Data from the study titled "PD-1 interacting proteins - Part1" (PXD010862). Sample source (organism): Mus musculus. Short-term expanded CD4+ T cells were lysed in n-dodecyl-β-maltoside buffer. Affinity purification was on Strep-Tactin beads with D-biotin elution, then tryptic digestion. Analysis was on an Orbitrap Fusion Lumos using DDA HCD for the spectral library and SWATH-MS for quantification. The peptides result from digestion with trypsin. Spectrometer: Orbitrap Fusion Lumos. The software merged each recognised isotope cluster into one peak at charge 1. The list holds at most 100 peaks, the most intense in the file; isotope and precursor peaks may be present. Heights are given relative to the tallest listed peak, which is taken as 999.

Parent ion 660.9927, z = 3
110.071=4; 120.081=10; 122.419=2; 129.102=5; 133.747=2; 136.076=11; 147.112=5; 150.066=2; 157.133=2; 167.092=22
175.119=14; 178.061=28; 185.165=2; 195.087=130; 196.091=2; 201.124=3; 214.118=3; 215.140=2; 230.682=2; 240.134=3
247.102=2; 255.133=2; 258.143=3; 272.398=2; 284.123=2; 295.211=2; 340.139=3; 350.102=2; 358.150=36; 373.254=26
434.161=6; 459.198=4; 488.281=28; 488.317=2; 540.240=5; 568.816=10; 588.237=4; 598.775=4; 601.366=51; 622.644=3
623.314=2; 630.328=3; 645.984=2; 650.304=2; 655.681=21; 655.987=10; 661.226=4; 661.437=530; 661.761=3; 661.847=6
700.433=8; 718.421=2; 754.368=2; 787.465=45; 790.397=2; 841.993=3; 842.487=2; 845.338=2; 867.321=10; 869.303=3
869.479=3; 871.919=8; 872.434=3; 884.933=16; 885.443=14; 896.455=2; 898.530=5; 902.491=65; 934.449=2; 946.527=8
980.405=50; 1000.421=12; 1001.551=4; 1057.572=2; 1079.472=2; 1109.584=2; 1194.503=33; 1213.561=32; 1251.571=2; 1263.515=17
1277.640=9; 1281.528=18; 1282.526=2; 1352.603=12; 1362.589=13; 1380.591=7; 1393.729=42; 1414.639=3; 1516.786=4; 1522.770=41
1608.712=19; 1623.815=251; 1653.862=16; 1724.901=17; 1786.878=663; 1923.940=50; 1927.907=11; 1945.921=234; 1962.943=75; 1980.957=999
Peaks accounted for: y1 at 175.119, y3 at 373.254, y4 at 488.281, y5 at 601.366, y6 at 700.433, y7 at 787.465, y8 at 902.491, y13 at 1393.729, y14 at 1522.770, y15 at 1623.815, y16 at 1786.878, y17 at 1923.940, b2 at 195.087, b3 at 358.150, b4 at 459.198, b5 at 588.237, b8 at 867.321, b8^2 at 434.161, b9 at 980.405, b10 at 1079.472, b10^2 at 540.240, b11 at 1194.503, b12 at 1281.528, b13 at 1380.591, b15 at 1608.712, y16-18^2 at 884.933, b3-18 at 340.139, b12-18 at 1263.515, b13-18 at 1362.589, a2 at 167.092, a13 at 1352.603, prec at 1980.957, imm(H) at 110.071, imm(Y) at 136.076, b2 iso1 at 196.091, b12 iso1 at 1282.526
Assignment: GHYTEGAELVDSVLDVVR with a sodium ion in place of a proton (+21.982 Da) (unlocalised)
Posterior probability: 90%
Neutral mass: 1979.956 Da